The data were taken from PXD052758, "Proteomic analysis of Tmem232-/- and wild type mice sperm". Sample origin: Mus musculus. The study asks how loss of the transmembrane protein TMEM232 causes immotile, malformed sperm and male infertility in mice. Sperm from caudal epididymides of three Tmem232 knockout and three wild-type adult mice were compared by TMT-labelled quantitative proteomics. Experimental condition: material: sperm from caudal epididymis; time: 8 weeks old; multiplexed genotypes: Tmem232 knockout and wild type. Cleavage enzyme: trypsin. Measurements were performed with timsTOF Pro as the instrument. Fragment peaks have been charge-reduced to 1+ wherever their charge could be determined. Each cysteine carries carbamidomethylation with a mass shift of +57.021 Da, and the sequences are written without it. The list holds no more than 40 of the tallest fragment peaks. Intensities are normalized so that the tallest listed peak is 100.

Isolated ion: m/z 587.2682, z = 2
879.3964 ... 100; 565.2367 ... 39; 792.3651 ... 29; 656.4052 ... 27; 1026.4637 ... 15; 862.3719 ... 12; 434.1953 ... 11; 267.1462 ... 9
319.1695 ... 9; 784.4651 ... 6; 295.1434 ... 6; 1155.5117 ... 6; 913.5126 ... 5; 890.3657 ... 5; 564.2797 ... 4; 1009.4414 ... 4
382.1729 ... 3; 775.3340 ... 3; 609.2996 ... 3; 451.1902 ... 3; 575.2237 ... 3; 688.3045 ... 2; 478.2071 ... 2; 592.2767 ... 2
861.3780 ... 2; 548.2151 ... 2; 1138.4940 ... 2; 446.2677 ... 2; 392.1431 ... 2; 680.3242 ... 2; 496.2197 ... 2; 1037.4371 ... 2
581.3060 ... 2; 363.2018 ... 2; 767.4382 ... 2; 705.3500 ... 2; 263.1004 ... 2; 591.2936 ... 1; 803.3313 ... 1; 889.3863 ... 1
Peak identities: {"y3": 319.1695, "y4": 434.1953, "y5": 565.2367, "y7": 792.3651, "y8": 879.3964, "y9": 1026.4637, "b2": 295.1434, "b3": 382.1729, "b4": 496.2197, "b5": 609.2996, "y5-NH3": 548.2151, "y7-NH3": 775.3340, "y8-H2O": 861.3780, "y8-NH3": 862.3719, "y9-NH3": 1009.4414, "b4-H2O": 478.2071, "b5-H2O": 591.2936, "b5-NH3": 592.2767, "a2": 267.1462, "a5": 581.3060}
Candidate: FFSNLMDSGR [very strong]
Chemical formula: C51H76N14O16S
Theoretical neutral mass: 1172.5284 Da
Mass error: -5.6 ppm
Bond coverage: 7 of 9
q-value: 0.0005
Source protein: Phosphoglucomutase-like protein 5 (Pgm5, Q8BZF8)
Taxon: Mus musculus
Precursor neutral mass: 1172.522 Da